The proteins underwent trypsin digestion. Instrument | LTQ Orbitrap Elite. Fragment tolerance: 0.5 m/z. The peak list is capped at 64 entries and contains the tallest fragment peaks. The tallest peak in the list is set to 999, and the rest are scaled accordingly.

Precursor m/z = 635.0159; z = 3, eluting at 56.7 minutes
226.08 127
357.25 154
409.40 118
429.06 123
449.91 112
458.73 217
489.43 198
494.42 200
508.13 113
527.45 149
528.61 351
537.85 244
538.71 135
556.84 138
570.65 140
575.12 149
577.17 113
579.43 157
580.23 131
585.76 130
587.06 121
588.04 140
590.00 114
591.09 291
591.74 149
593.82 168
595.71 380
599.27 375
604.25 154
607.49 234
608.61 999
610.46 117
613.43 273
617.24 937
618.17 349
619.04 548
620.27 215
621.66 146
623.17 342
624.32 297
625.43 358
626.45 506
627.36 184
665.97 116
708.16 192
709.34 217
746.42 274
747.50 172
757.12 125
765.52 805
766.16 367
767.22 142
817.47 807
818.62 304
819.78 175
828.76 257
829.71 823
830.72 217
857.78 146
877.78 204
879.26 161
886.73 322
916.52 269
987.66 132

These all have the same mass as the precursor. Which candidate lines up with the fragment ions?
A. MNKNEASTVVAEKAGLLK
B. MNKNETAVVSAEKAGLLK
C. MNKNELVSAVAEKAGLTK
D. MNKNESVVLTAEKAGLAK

C, MNKNELVSAVAEKAGLTK.

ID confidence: secure, 99%
What each peak is: [(409.40, "y(8) 2+"), (458.73, "y(9) 2+ or b(8) 2+"), (489.43, "y(5)"), (494.42, "y(10) 2+ or b(9) 2+"), (537.85, "y(11) 2+"), (579.43, "b(11) 2+"), (599.27, "b(5)-H2O"), (617.24, "b(5)"), (618.17, "b(5) iso1"), (708.16, "b(13) 2+ or y(14) 2+"), (746.42, "y(7)"), (747.50, "y(7) iso1"), (765.52, "y(15) 2+"), (817.47, "y(8)"), (818.62, "y(8) iso1"), (829.71, "y(16) 2+"), (879.26, "b(17) 2+"), (886.73, "y(17) 2+"), (916.52, "y(9) or b(8)"), (987.66, "y(10)")]